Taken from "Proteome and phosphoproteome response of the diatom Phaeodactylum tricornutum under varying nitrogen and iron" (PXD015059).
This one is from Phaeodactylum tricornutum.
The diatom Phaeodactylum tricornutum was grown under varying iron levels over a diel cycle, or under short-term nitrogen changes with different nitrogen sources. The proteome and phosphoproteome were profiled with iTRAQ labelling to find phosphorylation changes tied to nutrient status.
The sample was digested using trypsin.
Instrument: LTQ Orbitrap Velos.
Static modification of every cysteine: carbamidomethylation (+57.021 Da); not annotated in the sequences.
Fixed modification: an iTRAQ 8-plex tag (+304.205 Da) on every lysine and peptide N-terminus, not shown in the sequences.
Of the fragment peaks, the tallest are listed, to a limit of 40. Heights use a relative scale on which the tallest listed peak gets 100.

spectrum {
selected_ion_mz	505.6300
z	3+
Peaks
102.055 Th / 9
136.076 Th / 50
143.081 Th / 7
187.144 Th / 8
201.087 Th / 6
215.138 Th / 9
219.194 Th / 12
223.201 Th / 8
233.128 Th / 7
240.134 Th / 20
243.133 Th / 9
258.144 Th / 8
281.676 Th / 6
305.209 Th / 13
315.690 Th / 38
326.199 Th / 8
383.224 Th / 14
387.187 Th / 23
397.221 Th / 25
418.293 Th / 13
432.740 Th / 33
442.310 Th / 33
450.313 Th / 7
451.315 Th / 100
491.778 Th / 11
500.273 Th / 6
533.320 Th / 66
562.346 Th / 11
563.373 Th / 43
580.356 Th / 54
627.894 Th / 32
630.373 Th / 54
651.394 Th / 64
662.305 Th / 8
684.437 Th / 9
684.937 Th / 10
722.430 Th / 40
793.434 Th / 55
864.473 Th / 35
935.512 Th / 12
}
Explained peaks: 102.055 immonium E, 136.076 immonium Y, 143.081 AA internal, 201.087 AE internal, 281.676 y2-H2O²⁺, 305.209 tag ion, 326.199 y3²⁺, 418.293 b1, 451.315 y1, 491.778 y6²⁺, 533.320 b2, 562.346 y2-H2O, 580.356 y2, 630.373 b3, 651.394 y3, 722.430 y4, 793.434 b4, 864.473 b5, 935.512 b6
Ranking:
1. LDPYAAEK (99%)
Modified residues: only the fixed ones; Monoisotopic mass: 1513.8602 Da; Precursor error: +5.3 ppm; Intensity explained: 63%; Cleavages seen: 7 of 7; Source protein: Large ribosomal subunit protein uL4 C-terminal domain-containing protein (PHATRDRAFT_bd977, B7S3I7); Position in protein: 318-325; Taxon: Phaeodactylum tricornutum; Neutral mass: 1513.868 Da; Residues whose order the peaks leave open: none